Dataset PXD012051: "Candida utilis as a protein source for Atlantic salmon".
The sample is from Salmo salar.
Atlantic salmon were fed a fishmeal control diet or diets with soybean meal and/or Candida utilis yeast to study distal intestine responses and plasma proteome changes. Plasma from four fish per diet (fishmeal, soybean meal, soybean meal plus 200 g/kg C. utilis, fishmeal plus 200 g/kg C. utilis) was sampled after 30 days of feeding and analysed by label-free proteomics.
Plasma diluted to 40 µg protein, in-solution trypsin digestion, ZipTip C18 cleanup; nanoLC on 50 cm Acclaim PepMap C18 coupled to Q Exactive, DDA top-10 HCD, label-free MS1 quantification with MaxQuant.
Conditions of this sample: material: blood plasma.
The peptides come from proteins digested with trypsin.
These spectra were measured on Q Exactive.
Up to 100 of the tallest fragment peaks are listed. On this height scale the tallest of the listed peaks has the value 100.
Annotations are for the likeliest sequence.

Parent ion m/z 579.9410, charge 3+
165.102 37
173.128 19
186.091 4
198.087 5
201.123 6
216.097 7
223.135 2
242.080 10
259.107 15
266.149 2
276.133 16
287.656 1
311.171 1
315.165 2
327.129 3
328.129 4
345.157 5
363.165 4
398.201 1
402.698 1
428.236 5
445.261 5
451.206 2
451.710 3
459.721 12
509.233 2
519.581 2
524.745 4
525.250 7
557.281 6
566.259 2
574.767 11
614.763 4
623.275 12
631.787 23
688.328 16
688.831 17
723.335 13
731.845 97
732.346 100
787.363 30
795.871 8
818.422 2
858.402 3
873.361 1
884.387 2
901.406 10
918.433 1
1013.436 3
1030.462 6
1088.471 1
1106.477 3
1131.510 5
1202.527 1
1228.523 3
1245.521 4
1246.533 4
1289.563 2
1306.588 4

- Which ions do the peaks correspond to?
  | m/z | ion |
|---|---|
| 445.26 | y3 +NRR |
| 223.14 | y3++ |
| 287.66 | y4++ +E |
| 402.70 | y6++ +TE |
| 918.43 | y7 +N |
| 459.72 | y7++ |
| 574.77 | y9++ +TE |
| 631.79 | y10++ +N |
| 688.33 | y11++ +I |
| 731.85 | y12++ +S |
| 795.87 | y13++ +Q |
| 276.13 | b2 +FQ |
| 363.17 | b3 +S |
| 428.24 | y3-NH3 |
| 557.28 | y4-NH3 |
| 787.36 | y6-NH3 |
| 901.41 | y7-NH3 |
| 451.21 | y7-NH3++ |
| 623.28 | y10-NH3++ |
| 723.34 | y12-NH3++ |
| 259.11 | b2-NH3 |
| 345.16 | b3-H2O |
| 173.13 | int(SI-CO) |
| 198.09 | int(QS-H2O) |
| 201.12 | int(SI) |
| 216.10 | int(QS) |
| 315.17 | int(SIN) |
| 688.83 | y11++ isotope |
| 732.35 | y12++ isotope |

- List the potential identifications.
  * FQSINTENTEENRR: near certain

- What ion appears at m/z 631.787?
  The peak at m/z 631.787 is the ion y10++, which here means the last 10 residues (NTENTEENRR), charge 2+.

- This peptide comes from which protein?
  Fructose-bisphosphate aldolase A (B5DGM7), residues 44 to 57 (shared; other genes: 2).

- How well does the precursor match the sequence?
  m/z (calc) = 579.9432; error = -3.8 ppm.